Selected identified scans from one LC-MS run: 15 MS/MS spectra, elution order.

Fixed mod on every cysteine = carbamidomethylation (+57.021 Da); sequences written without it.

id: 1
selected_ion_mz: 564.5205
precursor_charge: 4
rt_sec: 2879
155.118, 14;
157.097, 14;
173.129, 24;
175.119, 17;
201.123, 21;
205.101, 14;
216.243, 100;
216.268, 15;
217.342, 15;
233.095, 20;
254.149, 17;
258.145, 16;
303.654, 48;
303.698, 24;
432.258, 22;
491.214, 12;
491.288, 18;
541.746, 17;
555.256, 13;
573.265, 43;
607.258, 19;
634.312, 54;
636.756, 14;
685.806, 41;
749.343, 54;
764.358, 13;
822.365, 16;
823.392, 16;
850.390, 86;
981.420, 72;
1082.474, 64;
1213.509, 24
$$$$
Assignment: NDKNTLTVGVMTMTDSDKER (probable, 90%)
What each peak is: y7 850.390; y8 981.420; y9 1082.474; y5 634.312; y6 749.343; b5 573.265; y10 1213.509; int. TV-CO 173.129; y3 432.258; int. TV 201.123; int. MT 233.095; y10++ 607.258; y1 175.119; y9++ 541.746; int. KE 258.145; int. VG 157.097; int. MT-CO 205.101; b5-H2O 555.256; y8++ 491.214

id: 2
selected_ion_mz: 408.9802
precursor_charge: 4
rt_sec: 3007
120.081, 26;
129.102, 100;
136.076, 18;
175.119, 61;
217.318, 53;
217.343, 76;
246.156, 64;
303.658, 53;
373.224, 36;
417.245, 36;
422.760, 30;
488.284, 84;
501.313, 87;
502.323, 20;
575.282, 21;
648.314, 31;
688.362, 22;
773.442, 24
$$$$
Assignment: KRFNNIVICAIER (probable, 90%)
What each peak is: y4 488.284; y1 175.119; y3 417.245; y5 648.314; imm(F) 120.081; b6 773.442

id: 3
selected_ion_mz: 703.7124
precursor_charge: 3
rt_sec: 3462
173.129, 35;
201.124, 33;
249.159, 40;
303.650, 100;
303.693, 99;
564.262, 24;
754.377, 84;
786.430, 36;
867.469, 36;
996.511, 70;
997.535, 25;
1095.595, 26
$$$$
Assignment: SIQKTDLVEVELDNGAHLK (probable, 90%)
What each peak is: y7 754.377; y9 996.511; y8 867.469; b7 786.430; a2 173.129; b2 201.124; y10 1095.595; b9-NH3 997.535

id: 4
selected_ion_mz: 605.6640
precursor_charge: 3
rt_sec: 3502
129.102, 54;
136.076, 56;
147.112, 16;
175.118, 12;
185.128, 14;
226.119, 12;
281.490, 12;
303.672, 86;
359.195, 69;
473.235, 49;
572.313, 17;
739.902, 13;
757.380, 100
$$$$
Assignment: ANKVTIFNGLGQVNPDK (probable, 90%)
What each peak is: y7 757.380; y3 359.195; y1-H2O 129.102; y4 473.235; y5 572.313; y1 147.112

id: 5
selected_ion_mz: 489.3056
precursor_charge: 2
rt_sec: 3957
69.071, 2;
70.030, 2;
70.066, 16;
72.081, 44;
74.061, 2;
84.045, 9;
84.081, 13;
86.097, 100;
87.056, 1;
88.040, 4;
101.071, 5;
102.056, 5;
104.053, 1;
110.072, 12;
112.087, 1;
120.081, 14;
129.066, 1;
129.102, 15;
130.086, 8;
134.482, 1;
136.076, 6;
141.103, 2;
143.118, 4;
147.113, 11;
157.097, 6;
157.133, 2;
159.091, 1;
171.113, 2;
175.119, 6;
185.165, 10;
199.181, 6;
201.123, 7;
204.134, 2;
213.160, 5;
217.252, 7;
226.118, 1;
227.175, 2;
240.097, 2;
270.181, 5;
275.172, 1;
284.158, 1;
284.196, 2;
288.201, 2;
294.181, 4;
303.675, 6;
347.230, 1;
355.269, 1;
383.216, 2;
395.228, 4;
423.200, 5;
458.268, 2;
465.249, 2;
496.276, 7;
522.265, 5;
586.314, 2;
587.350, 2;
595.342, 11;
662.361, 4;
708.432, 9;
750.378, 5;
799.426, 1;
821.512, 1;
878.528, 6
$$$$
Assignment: VGLLVTTFK (confident, 99%)
What each peak is: imm(L/I) 86.097; imm(V) 72.081; a2 129.102; imm(F) 120.081; imm(K-NH3) 84.081; y1 147.113; y5 595.342; int. LV-CO 185.165; y6 708.432; y1-NH3 130.086; int. VT 201.123; y4 496.276; int. LL-CO 199.181; b2 157.097; y8 878.528; int. LV 213.160; b3 270.181; y3 395.228; y2 294.181; int. GL-CO 143.118; imm(T) 74.061; int. GL 171.113; int. LL 227.175; int. GLL 284.196; y7 821.512

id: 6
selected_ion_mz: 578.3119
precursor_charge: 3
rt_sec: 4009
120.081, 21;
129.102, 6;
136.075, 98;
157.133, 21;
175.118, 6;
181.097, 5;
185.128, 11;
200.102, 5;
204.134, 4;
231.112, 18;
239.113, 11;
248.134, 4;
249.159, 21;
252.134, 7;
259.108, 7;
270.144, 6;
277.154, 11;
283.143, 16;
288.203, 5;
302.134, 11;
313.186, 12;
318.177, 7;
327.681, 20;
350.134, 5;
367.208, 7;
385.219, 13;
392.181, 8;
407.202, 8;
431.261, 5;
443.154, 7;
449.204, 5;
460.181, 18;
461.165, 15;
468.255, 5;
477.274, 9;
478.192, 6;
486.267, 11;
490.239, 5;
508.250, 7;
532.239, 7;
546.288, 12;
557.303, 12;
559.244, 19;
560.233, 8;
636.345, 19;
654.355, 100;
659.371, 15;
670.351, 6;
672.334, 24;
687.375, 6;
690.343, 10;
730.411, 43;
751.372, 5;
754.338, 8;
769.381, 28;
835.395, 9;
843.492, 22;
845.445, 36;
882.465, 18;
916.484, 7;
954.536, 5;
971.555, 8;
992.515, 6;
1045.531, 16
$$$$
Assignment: ALPTAYSIASAQQLNGK (probable, 90%)
What each peak is: imm(Y) 136.075; y8 845.445; a2 157.133; b2 185.128; y9 916.484; int. PTA-H2O 252.134; y3 318.177; y1-H2O 129.102; int. PTA 270.144; y6 687.375; y6-NH3 670.351; y4 431.261; y2 204.134
Further peaks fit a co-eluting peptide: QFSDVIYLDPATHTK (3+, m/z 578.96): y3 385.219; b4 478.192; y4 486.267; y5 557.303; y6 654.355; b6 690.343; y7 769.381; y8 882.465; y9 1045.531

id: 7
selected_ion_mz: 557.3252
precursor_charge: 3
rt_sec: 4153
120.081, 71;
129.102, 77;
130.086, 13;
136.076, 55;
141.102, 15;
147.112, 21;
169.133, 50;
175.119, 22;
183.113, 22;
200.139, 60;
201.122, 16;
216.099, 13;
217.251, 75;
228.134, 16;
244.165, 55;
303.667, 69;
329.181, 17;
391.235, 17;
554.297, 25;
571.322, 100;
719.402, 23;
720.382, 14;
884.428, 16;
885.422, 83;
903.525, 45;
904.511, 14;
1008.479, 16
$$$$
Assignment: KNLSQPVAISQLFPK (probable, 90%)
What each peak is: b5 571.322; y1-H2O 129.102; imm(F) 120.081; y2 244.165; y8 903.525; b5-NH3 554.297; y6 719.402; y1 147.112; y3 391.235; int. LSQ 329.181; y1-NH3 130.086

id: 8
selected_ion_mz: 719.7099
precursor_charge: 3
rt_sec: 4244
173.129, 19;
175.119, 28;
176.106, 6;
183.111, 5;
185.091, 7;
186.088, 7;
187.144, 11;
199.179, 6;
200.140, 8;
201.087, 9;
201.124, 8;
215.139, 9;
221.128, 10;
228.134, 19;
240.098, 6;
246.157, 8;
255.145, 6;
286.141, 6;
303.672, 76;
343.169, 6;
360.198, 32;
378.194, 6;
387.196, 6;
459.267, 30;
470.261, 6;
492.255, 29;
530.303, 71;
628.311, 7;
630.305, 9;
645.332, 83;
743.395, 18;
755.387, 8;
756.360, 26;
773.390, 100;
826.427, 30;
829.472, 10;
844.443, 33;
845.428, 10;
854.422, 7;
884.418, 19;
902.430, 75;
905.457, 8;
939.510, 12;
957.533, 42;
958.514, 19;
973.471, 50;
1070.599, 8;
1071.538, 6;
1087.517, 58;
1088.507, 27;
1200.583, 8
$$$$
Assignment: AKETAELTLLNAEQDAVNAR (confident, 99%)
What each peak is: y7 773.390; y6 645.332; y8 902.430; y5 530.303; y10 1087.517; y9 973.471; b9 957.533; b8 844.443; y3 360.198; b8-H2O 826.427; y4 459.267; y1 175.119; y7-NH3 756.360; int. LN 228.134; y8-H2O 884.418; b7 743.395; b9-H2O 939.510; int. LT-CO 187.144; b6 630.305; int. LT 215.139; int. AE 201.087; y11 1200.583; y2 246.157; b10 1070.599; b2 200.140; y7-H2O 755.387; int. NA 186.088; y6-NH3 628.311; y3-NH3 343.169; y7++ 387.196; int. DAV 286.141; b9-H2O++ 470.261; y7-H2O++ 378.194; b2-NH3 183.111

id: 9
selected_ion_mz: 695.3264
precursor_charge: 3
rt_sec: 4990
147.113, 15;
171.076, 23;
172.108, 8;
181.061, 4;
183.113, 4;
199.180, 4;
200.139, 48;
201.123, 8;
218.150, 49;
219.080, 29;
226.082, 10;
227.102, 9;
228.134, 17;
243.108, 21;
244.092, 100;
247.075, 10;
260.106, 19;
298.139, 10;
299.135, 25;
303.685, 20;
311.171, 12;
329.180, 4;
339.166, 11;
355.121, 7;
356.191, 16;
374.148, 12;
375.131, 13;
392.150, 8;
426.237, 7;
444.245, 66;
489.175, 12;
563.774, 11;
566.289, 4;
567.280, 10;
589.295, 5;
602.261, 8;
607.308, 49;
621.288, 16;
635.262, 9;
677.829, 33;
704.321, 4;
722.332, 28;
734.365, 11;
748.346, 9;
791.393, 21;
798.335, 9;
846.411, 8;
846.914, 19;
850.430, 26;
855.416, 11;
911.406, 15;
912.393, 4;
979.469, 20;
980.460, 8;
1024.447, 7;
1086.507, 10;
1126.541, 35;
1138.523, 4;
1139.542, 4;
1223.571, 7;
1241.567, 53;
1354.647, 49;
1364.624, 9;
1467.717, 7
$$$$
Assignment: GADMQNILDFEKDYPEAK (confident, 99%)
What each peak is: b3 244.092; y4 444.245; y10 1241.567; y5 607.308; y2 218.150; y11 1354.647; y2-H2O 200.139; y9 1126.541; y11++ 677.829; int. DM-CO 219.080; y6 722.332; y7 850.430; y13++ 791.393; int. QN 243.108; y8 979.469; y14-NH3++ 846.914; int. MQ 260.106; int. NI 228.134; y10++ 621.288; int. QNI 356.191; y1 147.113; b4 375.131; int. MQN 374.148; int. DMQN 489.175; y12++ 734.365; y9++ 563.774; y14++ 855.416; int. PEA 298.139; b3-H2O 226.082; int. DM 247.075; int. PE 227.102; y14-H2O++ 846.411; y2-NH3 201.123; y4-H2O 426.237; y5-H2O 589.295; y6-H2O 704.321; y3-H2O 329.180

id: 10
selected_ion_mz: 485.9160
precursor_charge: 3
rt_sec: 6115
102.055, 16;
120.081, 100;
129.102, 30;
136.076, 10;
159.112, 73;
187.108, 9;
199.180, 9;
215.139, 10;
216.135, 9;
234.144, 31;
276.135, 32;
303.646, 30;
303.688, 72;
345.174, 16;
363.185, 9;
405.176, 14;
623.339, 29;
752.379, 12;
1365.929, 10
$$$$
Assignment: SVFQEIEFLESK (probable, 90%)
What each peak is: imm(F) 120.081; a2 159.112; int. FQ 276.135; y2 234.144; y1-H2O 129.102; y5 623.339; y3-H2O 345.174; imm(E) 102.055; int. FQE 405.176; y6 752.379; y3 363.185; y2-H2O 216.135; b2 187.108

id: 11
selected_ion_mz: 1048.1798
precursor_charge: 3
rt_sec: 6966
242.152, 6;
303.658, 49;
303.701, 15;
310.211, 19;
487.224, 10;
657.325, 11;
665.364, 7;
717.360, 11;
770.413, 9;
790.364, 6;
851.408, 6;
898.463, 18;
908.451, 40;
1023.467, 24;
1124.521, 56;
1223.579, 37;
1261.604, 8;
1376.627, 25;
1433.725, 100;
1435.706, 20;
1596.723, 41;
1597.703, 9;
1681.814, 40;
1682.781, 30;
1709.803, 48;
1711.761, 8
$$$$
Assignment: TRNDGILQTFDDYGIPLVTDGGEQNYLK (probable, 90%)
What each peak is: y13 1433.725; y10 1124.521; b15 1709.803; b14 1596.723; y8 908.451; a15 1681.814; y11 1223.579; b12 1376.627; y9 1023.467; int. PLV 310.211; b8 898.463; y13++ 717.360; b6 657.325; b4 487.224; b7 770.413; b11 1261.604; y5 665.364; y7 851.408; b14-NH3++ 790.364

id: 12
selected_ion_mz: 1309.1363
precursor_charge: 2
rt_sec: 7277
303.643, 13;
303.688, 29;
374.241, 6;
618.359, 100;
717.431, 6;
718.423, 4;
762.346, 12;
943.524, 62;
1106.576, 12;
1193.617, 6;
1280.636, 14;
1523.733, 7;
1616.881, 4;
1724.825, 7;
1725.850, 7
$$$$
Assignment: IETGMTFINSGWSSYPEVPFGGIK (probable, 90%)
What each peak is: y6 618.359; y9 943.524; y12 1280.636; y10 1106.576; b7-H2O 762.346; y16 1724.825; y14 1523.733; y4 374.241; y11 1193.617; y7 717.431

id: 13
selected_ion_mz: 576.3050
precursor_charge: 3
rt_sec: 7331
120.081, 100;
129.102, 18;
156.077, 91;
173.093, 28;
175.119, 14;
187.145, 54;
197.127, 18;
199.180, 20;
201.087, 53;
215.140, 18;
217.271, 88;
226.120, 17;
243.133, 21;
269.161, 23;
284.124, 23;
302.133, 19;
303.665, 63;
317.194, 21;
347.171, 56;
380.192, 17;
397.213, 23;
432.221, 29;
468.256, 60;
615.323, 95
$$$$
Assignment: AETILEVENIFAQIH (confident, 99%)
What each peak is: imm(F) 120.081; y5 615.323; y1 156.077; y4 468.256; int. FAQ 347.171; int. TI-CO 187.145; b2 201.087; a2 173.093; y2 269.161; y3 397.213; b3-H2O 284.124; int. LE 243.133; b3 302.133; int. TI 215.140; int. TI-H2O 197.127; y4-NH3++ 226.120; y3-NH3 380.192

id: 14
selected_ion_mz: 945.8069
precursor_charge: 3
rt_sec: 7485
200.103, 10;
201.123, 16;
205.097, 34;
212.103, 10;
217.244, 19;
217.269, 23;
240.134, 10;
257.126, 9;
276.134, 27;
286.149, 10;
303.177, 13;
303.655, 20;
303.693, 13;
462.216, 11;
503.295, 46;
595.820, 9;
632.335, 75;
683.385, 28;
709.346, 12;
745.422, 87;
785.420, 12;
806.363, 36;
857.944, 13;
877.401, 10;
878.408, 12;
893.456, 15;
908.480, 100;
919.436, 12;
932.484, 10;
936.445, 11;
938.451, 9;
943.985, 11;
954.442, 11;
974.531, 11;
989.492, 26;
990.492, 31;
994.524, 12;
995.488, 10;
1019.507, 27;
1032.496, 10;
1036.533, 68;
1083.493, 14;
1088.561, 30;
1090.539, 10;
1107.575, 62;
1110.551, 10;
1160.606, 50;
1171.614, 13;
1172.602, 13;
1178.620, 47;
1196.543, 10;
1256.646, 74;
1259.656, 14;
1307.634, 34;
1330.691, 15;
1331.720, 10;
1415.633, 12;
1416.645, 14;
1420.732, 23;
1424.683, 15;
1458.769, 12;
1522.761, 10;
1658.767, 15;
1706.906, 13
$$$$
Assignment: GFAWLDTGTHESLLEAAQYIETVQR (confident, 99%)
What each peak is: y7 908.480; y6 745.422; y5 632.335; y8 1036.533; y9 1107.575; y10-H2O 1160.606; y10 1178.620; y4 503.295; y11 1307.634; b2 205.097; y8-NH3 1019.507; b3 276.134; y12 1420.732; int. SL 201.123; b13 iso1 1416.645; y2 303.177; y17++ 994.524; b13 1415.633; b4 462.216; y16++ 943.985; y2-NH3 286.149; int. AQ 200.103; y9-NH3 1090.539

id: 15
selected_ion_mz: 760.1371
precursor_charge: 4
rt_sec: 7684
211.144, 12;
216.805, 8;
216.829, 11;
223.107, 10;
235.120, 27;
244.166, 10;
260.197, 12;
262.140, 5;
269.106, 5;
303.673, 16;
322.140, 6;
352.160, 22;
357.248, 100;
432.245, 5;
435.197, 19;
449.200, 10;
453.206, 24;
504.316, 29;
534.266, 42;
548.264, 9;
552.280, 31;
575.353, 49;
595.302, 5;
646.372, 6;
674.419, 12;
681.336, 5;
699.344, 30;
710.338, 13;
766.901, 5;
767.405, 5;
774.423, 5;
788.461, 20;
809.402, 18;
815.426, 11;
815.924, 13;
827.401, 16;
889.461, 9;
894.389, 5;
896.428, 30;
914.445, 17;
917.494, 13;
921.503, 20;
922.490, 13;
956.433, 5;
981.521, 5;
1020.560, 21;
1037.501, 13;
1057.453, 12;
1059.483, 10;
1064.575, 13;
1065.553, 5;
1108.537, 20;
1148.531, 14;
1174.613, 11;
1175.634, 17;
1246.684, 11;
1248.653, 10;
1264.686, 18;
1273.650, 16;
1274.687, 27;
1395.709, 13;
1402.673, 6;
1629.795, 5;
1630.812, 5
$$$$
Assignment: DVHTVFQSYALFPHMTVFENVAFPLK (confident, 99%)
What each peak is: y3 357.248; y5 575.353; b5-H2O 534.266; b5 552.280; b6 699.344; b8-H2O 896.428; y4 504.316; int. PH 235.120; b4 453.206; b3 352.160; y7 788.461; b4-H2O 435.197; b7-H2O 809.402; y11 1264.686; b8 914.445; b7 827.401; b10 1148.531; y14++ iso1 815.924; y9 1064.575; y8 917.494; y12 1395.709; y2 260.197; y6 674.419; int. PL 211.144; y11-H2O 1246.684; y14++ 815.426; b8-NH3++ 449.200; b9-H2O 1059.483; b14+++ 548.264; int. SYA 322.140; y13++ iso1 767.405; int. HM 269.106; b6-H2O 681.336; y13++ 766.901

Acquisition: The sample was obtained from Streptococcus mutans serotype C. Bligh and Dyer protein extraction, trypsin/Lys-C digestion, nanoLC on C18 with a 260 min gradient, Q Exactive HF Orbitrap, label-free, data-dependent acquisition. Sample details: material: cytoplasmic membrane; medium: Terleckyj defined medium; genotype: wild type. The protease here was trypsin. The mass spectrometer used for acquisition was Q Exactive HF.